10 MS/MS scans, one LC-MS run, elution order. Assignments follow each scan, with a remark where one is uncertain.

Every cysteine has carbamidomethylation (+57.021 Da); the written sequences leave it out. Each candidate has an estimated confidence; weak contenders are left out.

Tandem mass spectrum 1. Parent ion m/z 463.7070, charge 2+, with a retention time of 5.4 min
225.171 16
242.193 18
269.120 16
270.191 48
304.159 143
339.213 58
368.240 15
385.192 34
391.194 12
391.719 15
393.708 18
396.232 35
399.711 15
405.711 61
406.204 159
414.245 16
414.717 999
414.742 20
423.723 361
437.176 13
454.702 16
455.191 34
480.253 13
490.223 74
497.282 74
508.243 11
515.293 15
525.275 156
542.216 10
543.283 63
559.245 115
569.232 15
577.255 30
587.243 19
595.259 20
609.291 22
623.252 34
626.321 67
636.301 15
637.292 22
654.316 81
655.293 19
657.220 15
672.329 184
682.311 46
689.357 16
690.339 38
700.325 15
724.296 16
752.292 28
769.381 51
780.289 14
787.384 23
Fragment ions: no assignments
ID: none found
Measured neutral mass: 925.399 Da

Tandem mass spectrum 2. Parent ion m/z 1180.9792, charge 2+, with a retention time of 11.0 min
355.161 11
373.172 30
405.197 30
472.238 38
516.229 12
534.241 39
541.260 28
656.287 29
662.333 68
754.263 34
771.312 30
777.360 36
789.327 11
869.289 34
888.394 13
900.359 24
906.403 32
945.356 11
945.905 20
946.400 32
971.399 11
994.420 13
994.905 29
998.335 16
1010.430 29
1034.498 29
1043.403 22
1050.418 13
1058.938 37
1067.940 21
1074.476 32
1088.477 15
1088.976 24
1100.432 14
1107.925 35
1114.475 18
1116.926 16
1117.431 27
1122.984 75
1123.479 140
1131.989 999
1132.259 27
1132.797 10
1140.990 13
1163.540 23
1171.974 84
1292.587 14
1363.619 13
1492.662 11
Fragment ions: no assignments
ID: not identified
Measured neutral mass: 2359.944 Da

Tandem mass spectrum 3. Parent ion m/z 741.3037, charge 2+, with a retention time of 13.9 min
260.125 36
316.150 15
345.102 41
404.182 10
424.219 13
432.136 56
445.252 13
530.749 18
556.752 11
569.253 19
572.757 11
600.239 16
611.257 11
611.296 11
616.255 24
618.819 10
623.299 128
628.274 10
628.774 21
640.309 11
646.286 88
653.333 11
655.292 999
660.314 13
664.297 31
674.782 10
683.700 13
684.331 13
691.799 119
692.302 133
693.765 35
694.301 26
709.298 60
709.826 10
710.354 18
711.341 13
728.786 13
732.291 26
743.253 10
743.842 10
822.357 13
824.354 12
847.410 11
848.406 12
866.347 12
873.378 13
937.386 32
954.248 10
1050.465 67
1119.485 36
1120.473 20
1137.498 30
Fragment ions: no assignments
ID: unknown
Measured neutral mass: 1480.593 Da

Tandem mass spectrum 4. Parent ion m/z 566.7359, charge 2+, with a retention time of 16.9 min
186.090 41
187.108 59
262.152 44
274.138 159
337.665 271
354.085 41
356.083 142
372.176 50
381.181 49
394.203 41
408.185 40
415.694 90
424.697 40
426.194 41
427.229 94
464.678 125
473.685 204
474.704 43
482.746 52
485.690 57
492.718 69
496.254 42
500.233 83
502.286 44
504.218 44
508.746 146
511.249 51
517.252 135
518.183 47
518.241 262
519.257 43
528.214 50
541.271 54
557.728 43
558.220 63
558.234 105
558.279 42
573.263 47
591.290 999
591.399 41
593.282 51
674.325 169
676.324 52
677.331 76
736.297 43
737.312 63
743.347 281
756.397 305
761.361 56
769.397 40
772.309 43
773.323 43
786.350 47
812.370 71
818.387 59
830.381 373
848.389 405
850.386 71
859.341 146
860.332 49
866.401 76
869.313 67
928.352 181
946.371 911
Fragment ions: y7 772.309 | y8 859.341 | y9 946.371 | y9(2+) 473.685 | b3 274.138 | y8-H3PO4 761.361 | y8-H3PO4(2+) 381.181 | y9-H3PO4 848.389 | y9-H2O 928.352 | y9-H3PO4(2+) 424.697 | y9-H2O(2+) 464.678 | p-H2O(2+) 557.728 | p-NH3(2+) 558.220
ID: VSSSSSS[Phospho]LGNK, probability 20% / VSSSS[Phospho]SSLGNK, probability 20% / VSSSSS[Phospho]SLGNK, probability 15%
Same sequence; the site is what is uncertain.
Measured neutral mass: 1131.457 Da

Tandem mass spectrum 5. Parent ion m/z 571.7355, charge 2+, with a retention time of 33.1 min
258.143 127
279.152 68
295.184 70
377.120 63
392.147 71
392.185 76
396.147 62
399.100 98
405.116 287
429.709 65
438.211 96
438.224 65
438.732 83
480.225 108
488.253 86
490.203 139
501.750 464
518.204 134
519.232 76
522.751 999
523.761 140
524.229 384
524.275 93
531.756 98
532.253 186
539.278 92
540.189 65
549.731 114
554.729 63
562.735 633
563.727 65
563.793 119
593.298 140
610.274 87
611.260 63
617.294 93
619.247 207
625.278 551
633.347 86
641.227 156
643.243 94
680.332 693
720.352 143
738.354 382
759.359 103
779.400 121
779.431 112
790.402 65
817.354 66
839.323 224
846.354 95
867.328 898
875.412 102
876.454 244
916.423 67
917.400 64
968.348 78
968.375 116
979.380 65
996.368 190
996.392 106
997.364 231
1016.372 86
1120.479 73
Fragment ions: no assignments
ID: unassigned
Measured neutral mass: 1141.456 Da

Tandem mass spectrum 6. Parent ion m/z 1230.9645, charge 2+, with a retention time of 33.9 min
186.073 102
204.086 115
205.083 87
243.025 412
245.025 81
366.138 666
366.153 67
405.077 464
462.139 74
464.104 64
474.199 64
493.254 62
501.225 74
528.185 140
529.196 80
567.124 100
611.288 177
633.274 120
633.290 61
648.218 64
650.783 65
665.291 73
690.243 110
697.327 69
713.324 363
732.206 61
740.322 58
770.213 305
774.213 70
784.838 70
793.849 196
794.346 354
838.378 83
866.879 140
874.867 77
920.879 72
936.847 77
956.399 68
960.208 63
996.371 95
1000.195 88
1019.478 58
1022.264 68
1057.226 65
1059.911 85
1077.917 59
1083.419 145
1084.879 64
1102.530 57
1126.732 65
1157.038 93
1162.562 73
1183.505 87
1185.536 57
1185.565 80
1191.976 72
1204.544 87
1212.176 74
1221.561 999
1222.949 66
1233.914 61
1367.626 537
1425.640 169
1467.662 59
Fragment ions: no assignments
ID: unknown
Measured neutral mass: 2459.914 Da

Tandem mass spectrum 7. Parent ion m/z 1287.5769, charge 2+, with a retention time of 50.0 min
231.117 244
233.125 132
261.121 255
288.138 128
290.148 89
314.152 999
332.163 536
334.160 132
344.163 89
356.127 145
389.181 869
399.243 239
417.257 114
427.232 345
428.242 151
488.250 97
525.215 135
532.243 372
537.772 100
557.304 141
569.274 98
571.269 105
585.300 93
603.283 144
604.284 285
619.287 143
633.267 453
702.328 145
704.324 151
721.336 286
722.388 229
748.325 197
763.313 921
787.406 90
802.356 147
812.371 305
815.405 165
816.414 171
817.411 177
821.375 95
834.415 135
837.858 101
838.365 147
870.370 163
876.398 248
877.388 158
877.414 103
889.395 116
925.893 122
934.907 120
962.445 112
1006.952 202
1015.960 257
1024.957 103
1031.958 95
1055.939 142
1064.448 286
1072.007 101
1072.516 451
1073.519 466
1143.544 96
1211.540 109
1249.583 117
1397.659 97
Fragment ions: no assignments
ID: unknown
Measured neutral mass: 2573.139 Da

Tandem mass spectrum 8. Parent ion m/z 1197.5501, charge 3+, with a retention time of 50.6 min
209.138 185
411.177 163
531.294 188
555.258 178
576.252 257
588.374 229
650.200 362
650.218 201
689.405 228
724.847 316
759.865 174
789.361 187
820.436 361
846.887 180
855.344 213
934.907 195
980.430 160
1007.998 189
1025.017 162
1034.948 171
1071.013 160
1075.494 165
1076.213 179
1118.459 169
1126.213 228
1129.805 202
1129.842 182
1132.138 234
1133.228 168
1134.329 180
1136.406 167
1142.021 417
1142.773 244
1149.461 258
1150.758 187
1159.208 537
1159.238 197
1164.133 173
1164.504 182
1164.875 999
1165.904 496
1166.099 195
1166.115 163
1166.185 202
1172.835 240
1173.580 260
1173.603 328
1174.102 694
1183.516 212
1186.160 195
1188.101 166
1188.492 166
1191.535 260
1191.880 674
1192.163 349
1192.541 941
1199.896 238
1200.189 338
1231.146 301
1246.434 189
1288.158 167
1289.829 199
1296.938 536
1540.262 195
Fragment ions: no assignments
ID: unknown
Measured neutral mass: 3589.628 Da

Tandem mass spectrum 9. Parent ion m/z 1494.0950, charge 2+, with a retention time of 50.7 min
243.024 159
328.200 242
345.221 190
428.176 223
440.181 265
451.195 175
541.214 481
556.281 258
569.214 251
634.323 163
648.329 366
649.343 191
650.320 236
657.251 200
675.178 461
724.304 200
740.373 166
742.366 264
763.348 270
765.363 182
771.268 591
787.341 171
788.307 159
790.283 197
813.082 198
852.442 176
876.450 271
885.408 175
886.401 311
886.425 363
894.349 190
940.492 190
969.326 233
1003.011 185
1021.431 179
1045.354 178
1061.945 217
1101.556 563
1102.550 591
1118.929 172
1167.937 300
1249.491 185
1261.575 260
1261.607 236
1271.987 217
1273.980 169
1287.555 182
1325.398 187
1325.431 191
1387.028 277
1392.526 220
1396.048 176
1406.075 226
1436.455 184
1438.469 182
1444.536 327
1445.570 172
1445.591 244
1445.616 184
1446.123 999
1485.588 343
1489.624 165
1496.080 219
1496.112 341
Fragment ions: no assignments
ID: unknown
Measured neutral mass: 2986.175 Da

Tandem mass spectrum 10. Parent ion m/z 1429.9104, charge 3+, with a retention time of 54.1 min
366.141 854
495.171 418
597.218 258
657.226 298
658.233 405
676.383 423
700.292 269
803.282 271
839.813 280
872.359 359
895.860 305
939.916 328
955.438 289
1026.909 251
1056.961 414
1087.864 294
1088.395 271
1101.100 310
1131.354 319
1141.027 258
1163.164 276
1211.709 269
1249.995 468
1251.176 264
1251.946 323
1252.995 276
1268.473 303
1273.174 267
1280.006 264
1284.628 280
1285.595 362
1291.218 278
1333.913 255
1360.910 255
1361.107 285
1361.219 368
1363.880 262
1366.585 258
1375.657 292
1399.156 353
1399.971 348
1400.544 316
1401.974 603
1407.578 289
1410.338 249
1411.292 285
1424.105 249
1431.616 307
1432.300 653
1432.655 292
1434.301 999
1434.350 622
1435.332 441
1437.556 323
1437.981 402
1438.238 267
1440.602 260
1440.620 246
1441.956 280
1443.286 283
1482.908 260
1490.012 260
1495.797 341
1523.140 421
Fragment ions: no assignments
ID: unassigned
Measured neutral mass: 4286.709 Da

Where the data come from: This one is from Homo sapiens. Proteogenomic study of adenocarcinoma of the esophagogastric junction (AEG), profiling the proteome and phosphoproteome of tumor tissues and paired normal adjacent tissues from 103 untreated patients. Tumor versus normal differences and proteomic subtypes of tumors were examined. The protease here was trypsin. The instrument in this experiment was autoflex.